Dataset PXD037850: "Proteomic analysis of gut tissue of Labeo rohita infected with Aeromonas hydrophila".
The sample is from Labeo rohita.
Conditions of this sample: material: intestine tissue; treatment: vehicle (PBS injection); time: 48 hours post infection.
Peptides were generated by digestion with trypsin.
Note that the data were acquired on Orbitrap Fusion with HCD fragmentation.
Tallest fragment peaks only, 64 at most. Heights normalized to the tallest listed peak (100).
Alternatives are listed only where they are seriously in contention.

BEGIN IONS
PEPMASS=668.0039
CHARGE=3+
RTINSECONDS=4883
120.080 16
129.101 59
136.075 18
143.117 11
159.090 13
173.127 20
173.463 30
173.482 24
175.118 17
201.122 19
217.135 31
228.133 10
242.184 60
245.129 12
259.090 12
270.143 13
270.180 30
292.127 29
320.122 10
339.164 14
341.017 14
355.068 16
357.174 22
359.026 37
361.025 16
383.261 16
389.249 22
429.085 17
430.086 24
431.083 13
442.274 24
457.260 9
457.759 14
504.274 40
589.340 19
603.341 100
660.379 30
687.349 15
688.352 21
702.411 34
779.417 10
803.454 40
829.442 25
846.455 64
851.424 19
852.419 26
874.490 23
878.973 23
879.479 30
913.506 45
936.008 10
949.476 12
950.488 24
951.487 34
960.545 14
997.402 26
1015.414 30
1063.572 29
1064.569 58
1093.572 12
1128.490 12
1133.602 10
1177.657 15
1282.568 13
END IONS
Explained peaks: y1 +R at 175.12, y3 +TL at 389.25, y4 +D at 504.27, y5 +V at 603.34, y6 +V at 702.41, y7 +T at 803.45, y8 +A at 874.49, b9 at 1015.41, b10 +I at 1128.49, b9-H2O at 997.40, b12-H2O at 1282.57
Likeliest peptide: (pyro)-QTEEEEKGTIATVVDTLR
Confidence: 0.90
Elemental formula: C84H140N22O34
Monoisotopic mass: 2000.9902 Da
Precursor error: -0.2 ppm
Matched intensity: 23%
Backbone bonds with an ion: 8 of 17
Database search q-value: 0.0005
Probable co-eluting peptide: LSSSIWAFPAVR, 2+, precursor 667.37. Ions: b2 at 201.12, y4 at 442.27, y5 at 589.34, y6 at 660.38, y7 at 846.46, y10 at 1133.60